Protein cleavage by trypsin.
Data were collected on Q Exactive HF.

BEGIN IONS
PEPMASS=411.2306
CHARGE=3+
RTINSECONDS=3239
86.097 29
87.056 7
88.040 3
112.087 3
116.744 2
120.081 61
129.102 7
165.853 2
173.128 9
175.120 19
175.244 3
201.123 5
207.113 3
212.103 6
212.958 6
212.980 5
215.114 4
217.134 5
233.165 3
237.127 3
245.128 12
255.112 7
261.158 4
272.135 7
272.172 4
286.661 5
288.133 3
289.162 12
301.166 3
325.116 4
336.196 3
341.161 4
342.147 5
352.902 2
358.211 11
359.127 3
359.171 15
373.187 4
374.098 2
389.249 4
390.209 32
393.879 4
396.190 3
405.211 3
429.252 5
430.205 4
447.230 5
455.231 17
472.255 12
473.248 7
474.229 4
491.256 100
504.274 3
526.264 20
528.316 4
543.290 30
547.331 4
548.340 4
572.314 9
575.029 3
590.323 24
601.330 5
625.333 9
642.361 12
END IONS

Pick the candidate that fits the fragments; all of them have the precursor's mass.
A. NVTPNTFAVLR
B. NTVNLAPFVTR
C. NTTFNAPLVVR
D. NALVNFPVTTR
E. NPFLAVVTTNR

(E)

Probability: 99%
Ion assignments: y1 = 175.120 | y2 = 289.162 | y3 = 390.209 | y4 = 491.256 | y5 = 590.323 | b2 = 212.103 | b3 = 359.171 | b4 = 472.255 | b5 = 543.290 | b6 = 642.361 | y2-NH3 = 272.135 | y3-NH3 = 373.187 | y4-H2O = 473.248 | y4-NH3 = 474.229 | y4-H2O^2+ = 237.127 | y5-H2O = 572.314 | y5-H2O^2+ = 286.661 | y6-H2O^2+ = 336.196 | b3-H2O = 341.161 | b3-NH3 = 342.147 | b4-NH3 = 455.231 | b5-NH3 = 526.264 | b6-NH3 = 625.333 | a1 = 87.056 | PF-CO internal = 217.134 | FL-CO internal = 233.165 | PF internal = 245.128 | FL internal = 261.158 | PFL internal = 358.211 | PFLA internal = 429.252 | PFLAV internal = 528.316 | Imm-L/I = 86.097 | Imm-R-NH3 = 112.087 | Imm-F = 120.081
Probable second peptide in the scan: TVFGVEPDLTR/3 at m/z 411.89, with b2 = 201.123 | y3 = 389.249 | b4 = 405.211 | y4 = 504.274 | y5 = 601.330